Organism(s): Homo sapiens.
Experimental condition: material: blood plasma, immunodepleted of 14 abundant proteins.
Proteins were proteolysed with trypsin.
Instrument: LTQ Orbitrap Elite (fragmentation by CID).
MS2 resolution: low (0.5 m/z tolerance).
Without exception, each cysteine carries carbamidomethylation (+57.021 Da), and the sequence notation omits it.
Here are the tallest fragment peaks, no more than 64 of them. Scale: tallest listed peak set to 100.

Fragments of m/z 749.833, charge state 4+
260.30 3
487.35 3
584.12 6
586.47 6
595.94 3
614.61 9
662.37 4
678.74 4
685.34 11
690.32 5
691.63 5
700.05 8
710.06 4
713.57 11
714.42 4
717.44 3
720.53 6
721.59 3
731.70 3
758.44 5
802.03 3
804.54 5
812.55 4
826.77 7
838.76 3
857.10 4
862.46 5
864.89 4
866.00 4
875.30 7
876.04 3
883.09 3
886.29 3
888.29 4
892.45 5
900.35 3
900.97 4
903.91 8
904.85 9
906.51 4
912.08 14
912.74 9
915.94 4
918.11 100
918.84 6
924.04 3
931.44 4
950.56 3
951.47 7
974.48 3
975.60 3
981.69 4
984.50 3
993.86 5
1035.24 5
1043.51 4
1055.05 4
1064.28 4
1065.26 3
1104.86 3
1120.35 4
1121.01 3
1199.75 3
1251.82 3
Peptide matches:
* CPINCLLGDFGPWSDCDPCIEKQSK (strong, 90%)
Mods: only the fixed ones
Monoisotopic mass: 2995.2973 Da
Bonds covered: 4 of 24
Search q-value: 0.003
Source protein: Complement component C6 (C6, P13671)
Location: 78-102
Taxon: Homo sapiens
Neutral mass: 2995.303 Da
Residues whose order the peaks leave open: C1-L6, L7-D9, G11-P18, C19-K25
Peak annotations:
b6	758.44
y7	892.45
y15 2+	903.91
b9	1043.51